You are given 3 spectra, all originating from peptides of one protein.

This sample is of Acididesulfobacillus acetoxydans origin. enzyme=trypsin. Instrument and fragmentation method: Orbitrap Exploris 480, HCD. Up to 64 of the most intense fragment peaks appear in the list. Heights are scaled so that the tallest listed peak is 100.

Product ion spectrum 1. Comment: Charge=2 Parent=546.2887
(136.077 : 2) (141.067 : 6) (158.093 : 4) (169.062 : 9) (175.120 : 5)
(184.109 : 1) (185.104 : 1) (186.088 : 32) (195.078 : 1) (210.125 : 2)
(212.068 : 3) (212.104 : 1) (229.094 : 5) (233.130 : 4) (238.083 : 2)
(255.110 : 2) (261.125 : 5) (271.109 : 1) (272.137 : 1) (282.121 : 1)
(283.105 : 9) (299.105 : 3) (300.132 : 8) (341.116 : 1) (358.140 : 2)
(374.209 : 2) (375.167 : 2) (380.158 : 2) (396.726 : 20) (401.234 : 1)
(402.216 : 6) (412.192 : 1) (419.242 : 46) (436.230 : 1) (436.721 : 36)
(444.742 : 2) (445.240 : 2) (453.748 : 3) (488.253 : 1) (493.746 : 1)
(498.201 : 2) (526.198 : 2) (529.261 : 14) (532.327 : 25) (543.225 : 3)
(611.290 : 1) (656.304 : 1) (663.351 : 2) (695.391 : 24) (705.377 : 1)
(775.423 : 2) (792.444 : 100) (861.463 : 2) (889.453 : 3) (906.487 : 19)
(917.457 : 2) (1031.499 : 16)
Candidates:
1) ANNPYLPFR [confident]
Marked peaks: 136.077 Imm-Y, 158.093 a2, 169.062 b2-NH3, 175.120 y1, 184.109 int NP-CO, 186.088 b2, 212.104 int NP, 229.094 int NN, 233.130 int PY-CO, 261.125 int PY, 272.137 a3, 282.121 b3-H2O, 283.105 b3-NH3, 300.132 b3, 374.209 int PYL, 375.167 int NPY, 380.158 b4-NH3, 396.726 y6²⁺, 401.234 y3-H2O, 402.216 y3-NH3, 419.242 y3, 453.748 y7²⁺, 488.253 int NPYL, 532.327 y4, 543.225 b5-NH3, 656.304 b6-NH3, 695.391 y5, 775.423 y6-NH3, 792.444 y6, 906.487 y7, 917.457 b8

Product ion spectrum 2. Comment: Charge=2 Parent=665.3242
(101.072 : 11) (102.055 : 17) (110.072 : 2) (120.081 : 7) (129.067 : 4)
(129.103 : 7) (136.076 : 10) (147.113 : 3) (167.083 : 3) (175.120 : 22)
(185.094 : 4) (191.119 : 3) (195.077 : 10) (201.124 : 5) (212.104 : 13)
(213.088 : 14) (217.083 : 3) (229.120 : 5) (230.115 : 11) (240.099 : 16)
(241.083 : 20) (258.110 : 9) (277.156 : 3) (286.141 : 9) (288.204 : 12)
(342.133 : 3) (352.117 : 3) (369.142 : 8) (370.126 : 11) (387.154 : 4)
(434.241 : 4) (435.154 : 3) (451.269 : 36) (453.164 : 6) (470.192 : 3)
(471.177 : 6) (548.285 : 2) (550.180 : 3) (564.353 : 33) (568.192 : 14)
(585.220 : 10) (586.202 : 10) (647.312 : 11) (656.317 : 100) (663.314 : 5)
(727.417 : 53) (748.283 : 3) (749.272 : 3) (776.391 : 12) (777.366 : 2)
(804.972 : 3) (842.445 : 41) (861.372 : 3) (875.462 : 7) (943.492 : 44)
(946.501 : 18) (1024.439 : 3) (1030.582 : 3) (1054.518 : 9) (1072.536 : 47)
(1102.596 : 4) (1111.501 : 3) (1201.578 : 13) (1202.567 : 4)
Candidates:
1) QEETDYLYLR [confident]
Marked peaks: 101.072 a1, 102.055 Imm-E, 136.076 Imm-Y, 175.120 y1, 217.083 int TD, 230.115 a2, 240.099 b2-H2O, 241.083 b2-NH3, 258.110 b2, 277.156 int YL, 288.204 y2, 369.142 b3-H2O, 370.126 b3-NH3, 387.154 b3, 434.241 y3-NH3, 451.269 y3, 470.192 b4-H2O, 471.177 b4-NH3, 564.353 y4, 585.220 b5-H2O, 586.202 b5-NH3, 656.317 parent-H2O²⁺, 727.417 y5, 748.283 b6-H2O, 749.272 b6-NH3, 842.445 y6, 861.372 b7-H2O, 943.492 y7, 1024.439 b8-H2O, 1054.518 y8-H2O, 1072.536 y8, 1201.578 y9
Likely also present: DLGVAVLDNSTAR/2 at m/z 665.86, with 229.120 b2, 286.141 b3, 548.285 y5, 776.391 y7, 875.462 y8, 946.501 y9, 1102.596 y11

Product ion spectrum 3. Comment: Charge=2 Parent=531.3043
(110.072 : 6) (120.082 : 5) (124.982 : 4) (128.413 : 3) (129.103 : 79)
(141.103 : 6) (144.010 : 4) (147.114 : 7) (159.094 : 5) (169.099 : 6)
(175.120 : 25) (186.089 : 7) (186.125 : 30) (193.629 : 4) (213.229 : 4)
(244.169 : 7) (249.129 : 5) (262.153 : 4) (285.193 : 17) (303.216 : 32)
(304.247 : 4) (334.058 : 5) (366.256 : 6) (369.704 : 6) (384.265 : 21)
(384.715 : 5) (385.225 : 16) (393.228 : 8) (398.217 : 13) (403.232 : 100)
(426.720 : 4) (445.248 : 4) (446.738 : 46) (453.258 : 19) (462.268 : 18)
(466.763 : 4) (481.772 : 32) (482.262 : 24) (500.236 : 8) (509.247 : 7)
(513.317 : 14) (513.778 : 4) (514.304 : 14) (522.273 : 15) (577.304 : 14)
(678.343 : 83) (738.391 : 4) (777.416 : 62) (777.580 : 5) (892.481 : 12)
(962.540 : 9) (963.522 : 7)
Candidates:
1) VGKVTDSLSR [confident]
Marked peaks: 129.103 a2, 175.120 y1, 186.125 int GK, 262.153 y2, 285.193 b3, 366.256 b4-H2O, 384.265 b4, 445.248 y4-NH3, 453.258 y8²⁺, 462.268 y4, 481.772 y9²⁺, 577.304 y5, 678.343 y6, 777.416 y7, 962.540 y9

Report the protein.
Cytochrome-c3 hydrogenase, gamma subunit (DEACI_4026, A0A8S0VYM7).

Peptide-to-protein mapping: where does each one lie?
ANNPYLPFR (2-10), VGKVTDSLSR (69-78), QEETDYLYLR (79-88).

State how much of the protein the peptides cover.
29 of its 298 residues (10%).